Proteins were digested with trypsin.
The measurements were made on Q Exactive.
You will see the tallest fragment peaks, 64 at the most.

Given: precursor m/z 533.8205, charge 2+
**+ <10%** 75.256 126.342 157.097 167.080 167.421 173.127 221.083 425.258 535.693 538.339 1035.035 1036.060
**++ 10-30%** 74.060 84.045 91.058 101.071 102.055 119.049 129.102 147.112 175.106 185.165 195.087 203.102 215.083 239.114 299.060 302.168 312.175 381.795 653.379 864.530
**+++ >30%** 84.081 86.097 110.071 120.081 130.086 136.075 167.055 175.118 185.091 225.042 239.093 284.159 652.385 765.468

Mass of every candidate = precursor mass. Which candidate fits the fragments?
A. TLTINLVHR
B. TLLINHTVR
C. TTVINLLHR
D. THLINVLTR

C, which is TTVINLLHR. A count of matched b and y ions gives 2 for A, 1 for B, 9 for C and 2 for D.

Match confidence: near certain, 99%
Fragment annotation: 74.06 is a1, 86.10 is imm(L/I), 110.07 is imm(H), 175.11 is a2, 175.12 is y1, 185.09 is b2-H2O, 203.10 is b2, 284.16 is b3-H2O, 302.17 is b3, 312.18 is y2, 425.26 is y3, 538.34 is y4, 652.39 is y5, 765.47 is y6, 864.53 is y7